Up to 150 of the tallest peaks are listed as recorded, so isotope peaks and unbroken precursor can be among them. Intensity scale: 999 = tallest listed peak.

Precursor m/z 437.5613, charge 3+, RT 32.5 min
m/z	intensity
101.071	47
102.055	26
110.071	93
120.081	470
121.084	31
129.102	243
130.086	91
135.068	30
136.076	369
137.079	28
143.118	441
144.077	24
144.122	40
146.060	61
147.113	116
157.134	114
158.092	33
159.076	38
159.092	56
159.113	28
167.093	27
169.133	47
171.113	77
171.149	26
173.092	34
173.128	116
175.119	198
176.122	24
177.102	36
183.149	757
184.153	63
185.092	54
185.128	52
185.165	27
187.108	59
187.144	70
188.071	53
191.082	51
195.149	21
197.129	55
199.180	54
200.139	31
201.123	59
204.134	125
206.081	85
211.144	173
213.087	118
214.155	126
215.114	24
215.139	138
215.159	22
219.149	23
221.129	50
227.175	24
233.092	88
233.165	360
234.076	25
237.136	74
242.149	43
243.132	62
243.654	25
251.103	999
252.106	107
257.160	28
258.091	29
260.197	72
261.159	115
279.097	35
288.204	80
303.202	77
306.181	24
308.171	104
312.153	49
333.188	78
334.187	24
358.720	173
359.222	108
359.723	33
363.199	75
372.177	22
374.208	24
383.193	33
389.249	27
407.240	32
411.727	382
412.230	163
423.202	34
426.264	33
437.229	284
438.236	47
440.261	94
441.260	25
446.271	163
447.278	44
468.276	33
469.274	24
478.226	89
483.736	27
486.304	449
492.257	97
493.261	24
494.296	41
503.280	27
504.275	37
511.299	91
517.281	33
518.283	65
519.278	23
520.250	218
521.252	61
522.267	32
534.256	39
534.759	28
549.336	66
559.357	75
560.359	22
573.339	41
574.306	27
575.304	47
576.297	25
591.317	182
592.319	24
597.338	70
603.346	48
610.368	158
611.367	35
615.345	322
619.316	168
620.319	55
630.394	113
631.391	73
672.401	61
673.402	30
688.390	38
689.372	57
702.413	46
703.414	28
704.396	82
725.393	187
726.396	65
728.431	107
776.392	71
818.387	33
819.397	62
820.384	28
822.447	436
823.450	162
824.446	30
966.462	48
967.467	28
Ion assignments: 147.113 is y1 +K | 440.261 is y3 +H(cam)V | 511.299 is y4 +A | 610.368 is y5 +V | 725.393 is y6 +D | 363.199 is y6^2 | 822.447 is y7 +P | 411.727 is y7^2 | 279.097 is b2 +DY | 129.102 is y1-H2O | 130.086 is y1-NH3 | 251.103 is a2 | 312.153 is internal PDV | 374.208 is internal YPL | 383.193 is internal PDVA | 110.071 is imm(H) | 136.076 is imm(Y) | 137.079 is imm(Y) iso1 | 252.106 is a2 iso1 | 412.230 is y7^2 iso1 | 611.367 is y5 iso1 | 726.396 is y6 iso1 | 823.450 is y7 iso1
Ranking:
- DYPLPDVAH(cam)VK, low
- DYPLPDVAHVK(cam), very low
The doubt is over which residue is modified.
Observed mass: 1309.662 Da

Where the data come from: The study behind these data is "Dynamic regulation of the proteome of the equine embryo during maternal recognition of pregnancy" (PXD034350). organism=Equus caballus. Experimental condition: material: embryo (conceptus). Digestion protease: trypsin. Which instrument and fragmentation? Q Exactive HF and HCD.